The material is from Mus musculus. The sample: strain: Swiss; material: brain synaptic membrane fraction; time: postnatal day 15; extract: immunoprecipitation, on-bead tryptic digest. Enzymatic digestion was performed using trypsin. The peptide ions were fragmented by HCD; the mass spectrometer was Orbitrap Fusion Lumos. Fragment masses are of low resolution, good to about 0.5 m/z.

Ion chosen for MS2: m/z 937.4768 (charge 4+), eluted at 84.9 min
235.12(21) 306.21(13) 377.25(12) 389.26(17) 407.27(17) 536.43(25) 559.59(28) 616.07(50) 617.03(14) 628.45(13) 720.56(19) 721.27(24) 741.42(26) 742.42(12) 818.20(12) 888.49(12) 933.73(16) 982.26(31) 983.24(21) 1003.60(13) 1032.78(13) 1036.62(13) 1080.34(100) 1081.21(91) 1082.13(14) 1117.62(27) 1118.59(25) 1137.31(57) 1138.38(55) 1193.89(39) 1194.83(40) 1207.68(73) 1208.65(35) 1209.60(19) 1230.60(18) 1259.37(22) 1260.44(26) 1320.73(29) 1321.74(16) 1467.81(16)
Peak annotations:
818.20	y14++
982.26	y17++ +SQL
1080.34	y19++ +PV
720.56	y19+++
1137.31	y20++ +N
1193.89	y21++ +L
1259.37	y22++ +M
628.45	b5
741.42	b6 +I
888.49	b7 +F
1003.60	b8 +D
1117.62	b9 +N
559.59	b9++
1230.60	b10 +L
616.07	b10++
742.42	b6 isotope
What it could be:
1) NREEVIFDNLMLNPVSQLSHAIRENTEHLAEK, high
Mods: none
Chemical formula: C161H260N48O53S
Intensity explained: 43%
Bonds covered: 11 of 31
Protein match: Centrosomal protein of 170 kDa protein B (Cep170b, Q80U49)
Organism: Mus musculus